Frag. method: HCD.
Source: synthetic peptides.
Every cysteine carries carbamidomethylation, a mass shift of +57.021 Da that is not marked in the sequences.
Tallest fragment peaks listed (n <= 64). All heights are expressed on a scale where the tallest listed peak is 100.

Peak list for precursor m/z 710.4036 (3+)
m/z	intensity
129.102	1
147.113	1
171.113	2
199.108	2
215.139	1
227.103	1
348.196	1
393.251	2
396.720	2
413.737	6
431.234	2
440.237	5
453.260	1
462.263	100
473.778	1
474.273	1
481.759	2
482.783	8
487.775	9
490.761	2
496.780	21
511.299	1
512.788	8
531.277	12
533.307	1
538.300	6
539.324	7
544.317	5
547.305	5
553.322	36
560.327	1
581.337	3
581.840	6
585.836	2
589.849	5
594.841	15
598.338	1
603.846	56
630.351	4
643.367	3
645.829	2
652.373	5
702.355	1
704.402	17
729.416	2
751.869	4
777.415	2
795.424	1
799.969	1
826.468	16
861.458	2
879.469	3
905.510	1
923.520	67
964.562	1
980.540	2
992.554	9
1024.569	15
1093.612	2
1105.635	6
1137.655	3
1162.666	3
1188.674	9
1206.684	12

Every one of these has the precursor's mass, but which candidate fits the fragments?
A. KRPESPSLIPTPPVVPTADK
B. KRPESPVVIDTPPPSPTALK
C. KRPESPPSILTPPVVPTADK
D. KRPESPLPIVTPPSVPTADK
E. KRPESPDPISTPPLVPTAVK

Answer: C
Count the b and y ions that match: 19 for A, 4 for B, 24 for C, 9 for D and 4 for E.

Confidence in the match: confident, 99%
Peaks accounted for:
* 462.26 = y9^2
* 923.52 = y9
* 603.85 = b11^2
* 553.32 = b10^2
* 496.78 = b9^2
* 704.40 = prec-18^3
* 826.47 = y8
* 594.84 = b11-18^2
* 1024.57 = y10
* 1206.68 = b11
* 531.28 = y5
* 487.78 = b9-18^2
* 992.55 = b9
* 1188.67 = b11-18
* 512.79 = y10^2
* 1105.64 = b10
* 413.74 = y8^2
* 440.24 = b8^2
* 544.32 = b10-18^2
* 652.37 = b12^2
* 630.35 = y6
* 643.37 = b12-18^2
* 879.47 = b8
* 1137.66 = y11
* 431.23 = b8-18^2
* 393.25 = int PPVV
* 199.11 = int TP
* 861.46 = b8-18
* 171.11 = int TP-28
* 396.72 = b7^2
* 729.42 = y7
* 964.56 = a9
* 147.11 = y1
* 799.97 = b15^2
* 560.33 = y11-18^2
* 348.20 = b6^2
* 215.14 = int LT
* 129.10 = y1-18
* 905.51 = y9-18
* 453.26 = y9-18^2
* 511.30 = b4
* 227.10 = int PE